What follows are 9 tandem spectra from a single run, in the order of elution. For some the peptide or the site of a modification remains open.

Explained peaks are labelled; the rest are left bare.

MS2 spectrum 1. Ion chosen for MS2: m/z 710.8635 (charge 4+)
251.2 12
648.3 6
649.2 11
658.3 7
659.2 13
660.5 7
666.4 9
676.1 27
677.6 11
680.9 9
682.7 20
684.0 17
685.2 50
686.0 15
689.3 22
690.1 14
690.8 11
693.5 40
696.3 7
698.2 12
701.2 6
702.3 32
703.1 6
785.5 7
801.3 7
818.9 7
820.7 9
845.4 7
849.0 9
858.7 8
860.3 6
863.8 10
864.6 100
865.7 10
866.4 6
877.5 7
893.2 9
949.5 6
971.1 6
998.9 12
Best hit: no confident match

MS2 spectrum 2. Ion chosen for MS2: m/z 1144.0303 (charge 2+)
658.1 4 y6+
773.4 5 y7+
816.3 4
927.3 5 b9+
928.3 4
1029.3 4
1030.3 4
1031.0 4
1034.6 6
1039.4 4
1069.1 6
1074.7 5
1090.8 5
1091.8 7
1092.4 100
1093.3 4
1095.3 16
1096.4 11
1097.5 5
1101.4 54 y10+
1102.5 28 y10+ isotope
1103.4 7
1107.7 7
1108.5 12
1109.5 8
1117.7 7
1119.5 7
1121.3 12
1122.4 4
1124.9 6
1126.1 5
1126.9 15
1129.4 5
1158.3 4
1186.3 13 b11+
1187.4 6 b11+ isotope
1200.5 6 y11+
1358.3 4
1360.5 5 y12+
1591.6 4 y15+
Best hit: [Carbamidomethyl]-AVSSFFSGSC[Carbamidomethyl]VPC[Carbamidomethyl]ADPVAFPK (35%)

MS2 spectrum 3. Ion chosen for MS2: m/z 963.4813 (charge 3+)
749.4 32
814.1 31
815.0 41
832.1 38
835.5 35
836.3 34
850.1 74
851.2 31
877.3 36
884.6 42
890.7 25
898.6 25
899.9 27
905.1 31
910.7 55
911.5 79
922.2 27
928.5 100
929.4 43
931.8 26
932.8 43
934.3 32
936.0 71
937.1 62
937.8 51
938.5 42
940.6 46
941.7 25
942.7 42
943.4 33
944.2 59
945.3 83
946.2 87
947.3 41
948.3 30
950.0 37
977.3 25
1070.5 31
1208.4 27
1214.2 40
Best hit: none found

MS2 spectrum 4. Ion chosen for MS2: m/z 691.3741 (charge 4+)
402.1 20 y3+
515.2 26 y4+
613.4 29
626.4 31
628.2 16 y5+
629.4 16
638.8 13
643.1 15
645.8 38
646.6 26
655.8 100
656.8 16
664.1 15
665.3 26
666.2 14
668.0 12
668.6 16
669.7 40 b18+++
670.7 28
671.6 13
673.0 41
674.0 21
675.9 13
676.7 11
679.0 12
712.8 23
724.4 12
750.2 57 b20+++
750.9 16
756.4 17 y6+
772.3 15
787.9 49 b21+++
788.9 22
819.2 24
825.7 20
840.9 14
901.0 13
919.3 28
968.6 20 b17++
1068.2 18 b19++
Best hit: [Carbamidomethyl]-TGFTPLHIAAHYENLNVAQLLLNR (15%); alternatively TGFTPLHIAAH[Carbamidomethyl]YENLNVAQLLLNR (5%); alternatively TGFTPLH[Carbamidomethyl]IAAHYENLNVAQLLLNR (5%)
The fragments leave the site open.

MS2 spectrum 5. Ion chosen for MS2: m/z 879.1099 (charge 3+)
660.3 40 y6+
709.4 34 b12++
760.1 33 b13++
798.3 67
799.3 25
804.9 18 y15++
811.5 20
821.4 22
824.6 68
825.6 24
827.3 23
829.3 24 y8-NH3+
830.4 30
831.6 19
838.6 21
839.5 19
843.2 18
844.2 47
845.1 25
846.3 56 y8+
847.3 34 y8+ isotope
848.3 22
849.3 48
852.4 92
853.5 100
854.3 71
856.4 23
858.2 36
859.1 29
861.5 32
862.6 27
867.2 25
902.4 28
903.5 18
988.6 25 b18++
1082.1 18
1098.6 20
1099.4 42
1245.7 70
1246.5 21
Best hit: [Carbamidomethyl]-RAEISNAIDQYVTGTIGEGEDLVK (35%)

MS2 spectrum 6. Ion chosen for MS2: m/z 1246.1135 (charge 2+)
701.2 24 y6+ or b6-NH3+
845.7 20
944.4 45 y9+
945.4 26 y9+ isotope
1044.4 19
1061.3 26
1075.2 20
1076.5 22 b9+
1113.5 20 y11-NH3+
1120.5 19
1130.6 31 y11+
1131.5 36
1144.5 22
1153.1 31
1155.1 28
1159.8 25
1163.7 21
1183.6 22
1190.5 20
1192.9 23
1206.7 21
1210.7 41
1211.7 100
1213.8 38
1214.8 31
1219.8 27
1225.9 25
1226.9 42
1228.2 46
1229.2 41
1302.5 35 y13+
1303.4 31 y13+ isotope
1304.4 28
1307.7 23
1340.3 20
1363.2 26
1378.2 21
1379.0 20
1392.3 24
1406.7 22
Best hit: QEAFLENEDLGN[Deamidated]SVGSVEALLQK (25%); alternatively QEAFLENEDLGNSVGSVEALLQ[Deamidated]K (20%)
The fragments leave the site open.

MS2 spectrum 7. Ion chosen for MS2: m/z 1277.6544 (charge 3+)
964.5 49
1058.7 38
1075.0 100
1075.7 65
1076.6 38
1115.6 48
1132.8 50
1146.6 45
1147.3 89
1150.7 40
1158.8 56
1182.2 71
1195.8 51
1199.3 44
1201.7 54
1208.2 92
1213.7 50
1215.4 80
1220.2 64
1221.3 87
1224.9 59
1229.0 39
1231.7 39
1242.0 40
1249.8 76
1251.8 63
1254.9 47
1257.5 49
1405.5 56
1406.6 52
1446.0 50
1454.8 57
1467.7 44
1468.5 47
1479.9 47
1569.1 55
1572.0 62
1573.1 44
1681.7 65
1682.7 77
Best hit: no reliable match

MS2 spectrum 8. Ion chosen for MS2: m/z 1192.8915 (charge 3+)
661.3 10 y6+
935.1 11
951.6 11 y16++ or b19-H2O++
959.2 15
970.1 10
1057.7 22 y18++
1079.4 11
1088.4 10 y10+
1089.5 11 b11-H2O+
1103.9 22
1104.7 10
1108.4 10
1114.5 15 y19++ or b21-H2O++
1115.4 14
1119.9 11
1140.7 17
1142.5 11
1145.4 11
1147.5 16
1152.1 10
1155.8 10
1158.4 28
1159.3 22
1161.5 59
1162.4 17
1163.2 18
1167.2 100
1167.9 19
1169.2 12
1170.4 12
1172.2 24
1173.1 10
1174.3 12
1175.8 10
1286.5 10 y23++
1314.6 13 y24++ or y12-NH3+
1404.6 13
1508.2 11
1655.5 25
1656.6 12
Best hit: VVTTFDSAQGTVGSLLVDEYYNEEGLQN[Deamidated]GEGQR (75%); alternatively VVTTFDSAQGTVGSLLVDEYYNEEGLQNGEGQ[Deamidated]R (5%)
The fragments leave the site open.

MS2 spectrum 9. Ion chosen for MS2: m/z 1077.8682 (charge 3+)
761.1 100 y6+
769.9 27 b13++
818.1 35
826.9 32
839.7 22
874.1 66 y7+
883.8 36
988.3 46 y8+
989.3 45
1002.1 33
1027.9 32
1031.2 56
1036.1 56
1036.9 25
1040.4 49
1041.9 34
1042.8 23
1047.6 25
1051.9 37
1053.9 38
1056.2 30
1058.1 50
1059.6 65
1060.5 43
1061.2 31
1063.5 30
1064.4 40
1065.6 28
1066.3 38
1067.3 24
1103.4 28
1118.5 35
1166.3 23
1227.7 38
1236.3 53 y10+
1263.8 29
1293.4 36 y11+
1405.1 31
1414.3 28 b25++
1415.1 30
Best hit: [Carbamidomethyl]-EDPLKDLNDLAQELISSGTFNIDQIEEK (25%); alternatively EDPLKDLNDLAQE[Carbamidomethyl]LISSGTFNIDQIEEK (5%)
The fragments leave the site open.

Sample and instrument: enzyme=trypsin. Fragmented using CID. Expect fragment mass errors of up to 0.5 m/z.